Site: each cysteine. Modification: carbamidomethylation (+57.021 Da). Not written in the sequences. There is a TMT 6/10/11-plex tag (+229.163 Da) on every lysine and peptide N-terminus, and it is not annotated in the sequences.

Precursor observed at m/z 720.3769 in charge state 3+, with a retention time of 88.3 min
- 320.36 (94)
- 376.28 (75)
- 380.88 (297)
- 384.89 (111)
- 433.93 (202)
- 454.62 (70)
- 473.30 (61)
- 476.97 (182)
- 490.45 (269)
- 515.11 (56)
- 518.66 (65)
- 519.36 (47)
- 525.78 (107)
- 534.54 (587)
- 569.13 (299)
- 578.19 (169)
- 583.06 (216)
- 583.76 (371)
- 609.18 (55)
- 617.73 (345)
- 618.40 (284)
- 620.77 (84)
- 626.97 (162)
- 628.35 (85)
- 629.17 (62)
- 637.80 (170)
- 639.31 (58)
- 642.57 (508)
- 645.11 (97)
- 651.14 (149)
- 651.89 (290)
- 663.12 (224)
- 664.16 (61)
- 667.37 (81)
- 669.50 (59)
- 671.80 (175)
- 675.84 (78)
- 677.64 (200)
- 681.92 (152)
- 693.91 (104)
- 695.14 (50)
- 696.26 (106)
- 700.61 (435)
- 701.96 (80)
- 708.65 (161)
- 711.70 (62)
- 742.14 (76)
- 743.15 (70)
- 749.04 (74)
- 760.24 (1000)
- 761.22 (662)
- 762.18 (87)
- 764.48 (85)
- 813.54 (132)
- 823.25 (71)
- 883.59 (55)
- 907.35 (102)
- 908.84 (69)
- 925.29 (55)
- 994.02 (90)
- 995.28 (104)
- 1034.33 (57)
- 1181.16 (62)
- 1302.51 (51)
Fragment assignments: 376.28: y1 | 476.97: y2 | 663.12: y4 | 760.24: y5 | 380.88: y5^2 | 907.35: y6 | 711.70: y11^2 | 433.93: b5^2 | 490.45: b6^2 | 518.66: b7^2 | 583.76: b8^2 | 626.97: b9^2 | 700.61: b10^2 | 813.54: b12^2 | 645.11: y4-H2O | 742.14: y5-H2O | 639.31: b4-H3PO4 | 320.36: b4-H3PO4^2 | 384.89: b5-H3PO4^2 | 617.73: b9-H2O^2 | 651.14: b10-H3PO4^2 | 764.48: b12-H3PO4^2 | 534.54: b8-H3PO4^2 or y3 | 664.16: y4 iso1
Suggested sequence: RAS(+79.97)LEIGESFPEGTK
Confidence: secure
Mods: phosphorylation on S3 | Formula: C86[13C]8H154N21[15N]2O32P | Theoretical neutral mass: 2158.1077 Da | Error: +0.5 ppm | Explained intensity: 50% | Cleavages seen: 11 of 14 | From protein: Unconventional myosin-IXb (Myo9b, Q9QY06) | Protein positions: 1173-1187 | Species: Mus musculus | Neutral mass: 2158.109 Da | Residues whose order the peaks leave open: R1-L4

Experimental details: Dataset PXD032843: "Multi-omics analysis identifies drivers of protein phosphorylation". Sample origin: Mus musculus. Sample details: strain: Collaborative Cross strains (mixed in multiplex); material: liver; treatment: fasted 6 hours; extract: Fe-NTA phosphopeptide enrichment; multiplexed samples: male and female mice of 58 Collaborative Cross strains plus pooled reference. Digest: trypsin. Fragmentation: CID. The fragment scans are low resolution (about ±0.5 m/z).